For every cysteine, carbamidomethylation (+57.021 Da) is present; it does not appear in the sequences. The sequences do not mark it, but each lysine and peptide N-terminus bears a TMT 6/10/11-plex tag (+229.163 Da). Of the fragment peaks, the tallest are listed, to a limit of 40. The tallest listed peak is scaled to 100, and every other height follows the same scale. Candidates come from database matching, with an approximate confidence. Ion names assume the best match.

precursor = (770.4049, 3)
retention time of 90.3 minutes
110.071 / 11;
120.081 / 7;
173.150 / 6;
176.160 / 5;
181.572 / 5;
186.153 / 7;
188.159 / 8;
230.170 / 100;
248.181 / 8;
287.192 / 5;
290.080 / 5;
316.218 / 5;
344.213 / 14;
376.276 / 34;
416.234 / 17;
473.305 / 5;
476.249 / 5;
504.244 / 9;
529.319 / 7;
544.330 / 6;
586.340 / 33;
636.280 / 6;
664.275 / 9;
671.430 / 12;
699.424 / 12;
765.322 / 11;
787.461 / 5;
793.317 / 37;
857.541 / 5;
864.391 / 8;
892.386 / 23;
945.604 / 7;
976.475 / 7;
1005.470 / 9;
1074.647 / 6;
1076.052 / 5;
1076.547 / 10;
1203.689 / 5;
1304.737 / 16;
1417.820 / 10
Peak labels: 376.276 = y1 +K, 945.604 = y7, 473.305 = y7++, 1074.647 = y8 +E, 1203.689 = y9 +E, 1304.737 = y10 +T, 1417.820 = y11 +I, 287.192 = b1 +G, 344.213 = b2 +G, 504.244 = b3 +C, 664.275 = b4 +C, 793.317 = b5 +E, 892.386 = b6 +V, 1005.470 = b7 +I, 857.541 = y6-NH3, 529.319 = y8-NH3++, 316.218 = a2, 476.249 = a3, 636.280 = a4, 765.322 = a5, 864.391 = a6, 290.080 = CE internal, 230.170 = cleaved tag
Call: GGCCEVITEEASAALRK
Conf.: very high
Theoretical neutral mass: 2308.1921 Da
Share of listed intensity explained: 68%
Bonds covered: 11 of 16
From protein: HECT domain E3 ubiquitin protein ligase 4 (Hectd4, E9Q2E4)
Species: Mus musculus
Observed mass: 2308.193 Da

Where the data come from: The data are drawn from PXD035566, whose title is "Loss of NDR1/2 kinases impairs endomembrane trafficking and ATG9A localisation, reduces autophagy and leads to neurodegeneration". The sample was taken from Mus musculus. Sample conditions: strain: C57BL/6J background; material: hippocampus; time: postnatal day 20; extract: total proteome (phospho-enrichment flow-through), high-pH reversed-phase fraction; tmt mix: 5 control and 5 Ndr1/2 double knockout hippocampi; fraction: high-pH fraction 4. Enzyme: trypsin. Run on Orbitrap Eclipse, fragmented with HCD.